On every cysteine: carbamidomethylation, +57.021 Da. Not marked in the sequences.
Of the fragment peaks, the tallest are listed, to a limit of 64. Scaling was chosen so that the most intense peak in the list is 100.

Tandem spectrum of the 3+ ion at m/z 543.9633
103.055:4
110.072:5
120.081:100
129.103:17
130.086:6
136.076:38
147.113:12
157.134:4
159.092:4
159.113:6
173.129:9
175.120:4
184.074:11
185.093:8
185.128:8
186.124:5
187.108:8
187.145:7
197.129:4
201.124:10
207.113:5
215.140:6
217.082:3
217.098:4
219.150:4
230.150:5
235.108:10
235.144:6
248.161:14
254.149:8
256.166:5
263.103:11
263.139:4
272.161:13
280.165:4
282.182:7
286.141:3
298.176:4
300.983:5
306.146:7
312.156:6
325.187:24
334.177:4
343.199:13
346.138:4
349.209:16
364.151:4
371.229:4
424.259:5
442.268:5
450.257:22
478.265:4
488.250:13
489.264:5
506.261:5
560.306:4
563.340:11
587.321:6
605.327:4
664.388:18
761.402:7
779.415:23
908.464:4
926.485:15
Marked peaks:
120.08,immonium F
136.08,immonium Y
779.42,y7
450.26,y4
664.39,y6
129.10,y1-18
349.21,y3
926.49,y8
248.16,y2
343.20,internal-SLAA
272.16,internal-SLA
147.11,y1
563.34,y5
263.10,internal-FD
235.11,internal-AY
201.12,internal-SL
173.13,internal-SL-28
254.15,internal-SLA-18
185.13,internal-LA
187.11,b2
282.18,b3-18
306.15,internal-AAY
187.15,internal-TL-28
761.40,y7-18
159.11,a2
235.14,internal-YV-28
215.14,internal-TL
130.09,y1-17
587.32,b6-18
256.17,internal-LAA
442.27,b5
230.15,y2-18
424.26,b5-18
207.11,internal-AY-28
157.13,internal-LA-28
605.33,b6
364.15,internal-FDT
334.18,internal-AYV
346.14,internal-FDT-18
263.14,internal-YV
371.23,b4
197.13,internal-TL-18
217.08,internal-DT
Candidate: VSLAAYVFDTLTTTK (confidence 99%)
Modifications: none; Elemental formula: C75H120N16O24; Theoretical neutral mass: 1628.8661 Da; Backbone bonds with an ion: 12 of 14; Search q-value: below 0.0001; Organism: Neurospora crassa; Measured neutral mass: 1628.868 Da

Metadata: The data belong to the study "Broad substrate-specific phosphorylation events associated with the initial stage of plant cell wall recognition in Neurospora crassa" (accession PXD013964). The sample was prepared from Neurospora crassa. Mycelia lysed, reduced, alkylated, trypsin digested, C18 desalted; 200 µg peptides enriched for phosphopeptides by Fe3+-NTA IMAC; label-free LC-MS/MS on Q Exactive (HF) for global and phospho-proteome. Sample details: strain: FGSC 2489; genotype: wild type; medium: Vogel's salts, pre-grown on 2% sucrose; treatment: D-galacturonic acid + L-rhamnose; dose: 1 mM each; time: 2 minute. The proteins underwent trypsin digestion.